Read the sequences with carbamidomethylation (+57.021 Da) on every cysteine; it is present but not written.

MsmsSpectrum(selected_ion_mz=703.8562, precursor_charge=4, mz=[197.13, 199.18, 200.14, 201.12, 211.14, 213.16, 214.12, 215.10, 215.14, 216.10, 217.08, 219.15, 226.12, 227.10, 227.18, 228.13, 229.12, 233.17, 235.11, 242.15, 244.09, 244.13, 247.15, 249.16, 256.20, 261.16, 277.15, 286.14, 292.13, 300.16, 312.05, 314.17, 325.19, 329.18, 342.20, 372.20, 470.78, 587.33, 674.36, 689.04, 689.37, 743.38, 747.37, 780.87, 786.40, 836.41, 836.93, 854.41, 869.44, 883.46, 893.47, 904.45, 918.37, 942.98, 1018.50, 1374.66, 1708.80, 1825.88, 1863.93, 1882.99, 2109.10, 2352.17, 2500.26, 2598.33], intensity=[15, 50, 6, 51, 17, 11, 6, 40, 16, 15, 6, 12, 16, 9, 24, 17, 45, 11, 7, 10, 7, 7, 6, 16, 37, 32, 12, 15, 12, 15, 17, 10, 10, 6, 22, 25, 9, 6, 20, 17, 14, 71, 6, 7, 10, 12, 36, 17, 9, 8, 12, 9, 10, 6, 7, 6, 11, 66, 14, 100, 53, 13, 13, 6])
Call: no reliable match
Precursor neutral mass: 2811.396 Da

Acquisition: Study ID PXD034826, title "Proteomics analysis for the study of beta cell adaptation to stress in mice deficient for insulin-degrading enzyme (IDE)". Species sampled: Mus musculus. Sample details: strain: NOD; material: pancreatic islets. Proteolysis was carried out with trypsin. Measured on timsTOF. Multiply charged fragments may be listed at their singly charged m/z, since the data were charge-deconvoluted.